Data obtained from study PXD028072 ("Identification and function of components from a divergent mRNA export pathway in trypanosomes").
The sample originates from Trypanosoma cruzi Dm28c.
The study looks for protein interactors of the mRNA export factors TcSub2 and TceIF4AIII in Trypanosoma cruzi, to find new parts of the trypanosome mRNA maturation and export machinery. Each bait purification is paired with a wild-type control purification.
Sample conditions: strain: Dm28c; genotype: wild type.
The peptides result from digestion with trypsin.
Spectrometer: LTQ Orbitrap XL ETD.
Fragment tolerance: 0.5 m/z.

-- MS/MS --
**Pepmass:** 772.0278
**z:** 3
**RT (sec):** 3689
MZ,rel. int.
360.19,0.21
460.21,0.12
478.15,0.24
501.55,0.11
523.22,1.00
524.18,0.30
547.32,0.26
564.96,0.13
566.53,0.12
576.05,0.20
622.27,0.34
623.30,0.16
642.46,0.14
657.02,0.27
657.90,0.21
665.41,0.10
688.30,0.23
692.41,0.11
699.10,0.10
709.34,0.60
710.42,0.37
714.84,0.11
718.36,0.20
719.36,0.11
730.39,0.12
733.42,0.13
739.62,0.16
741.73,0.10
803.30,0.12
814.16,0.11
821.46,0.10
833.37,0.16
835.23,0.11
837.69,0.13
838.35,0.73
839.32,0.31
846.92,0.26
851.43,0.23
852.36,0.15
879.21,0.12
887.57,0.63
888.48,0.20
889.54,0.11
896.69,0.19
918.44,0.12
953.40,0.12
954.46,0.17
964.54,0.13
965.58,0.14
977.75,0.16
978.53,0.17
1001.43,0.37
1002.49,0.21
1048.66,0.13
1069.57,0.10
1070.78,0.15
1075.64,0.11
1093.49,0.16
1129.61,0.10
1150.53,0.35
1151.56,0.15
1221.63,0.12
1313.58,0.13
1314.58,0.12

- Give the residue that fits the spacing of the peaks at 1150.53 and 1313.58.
  Taking the difference yields 163.05, in agreement with tyrosine (Y), residue mass 163.06.

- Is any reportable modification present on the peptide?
  Yes. Modification list: oxidation on M1.

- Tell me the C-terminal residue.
  That is arginine (R).

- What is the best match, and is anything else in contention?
  M(ox)ATSAPIYLEGYYESVYNAR
Probability: 99%

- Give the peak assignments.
  y3 360.19; b5 478.15; y4 523.22; y4 iso1 524.18; b11++ 576.05; y5 622.27; y5 iso1 623.30; b7 688.30; y6 709.34; b14++ 803.30; y13++ 814.16; b8-H2O 833.37; y7 838.35; y7 iso1 839.32; b15++ 846.92; b8 851.43; b8 iso1 852.36; b16-H2O++ 887.57; b16++ 896.69; y16++ 954.46; b9 964.54; y8 1001.43; y8 iso1 1002.49; y18++ 1048.66; b19++ 1070.78; b10 1093.49; b11 1150.53; b11 iso1 1151.56; y10 1221.63; b12 1313.58; b12 iso1 1314.58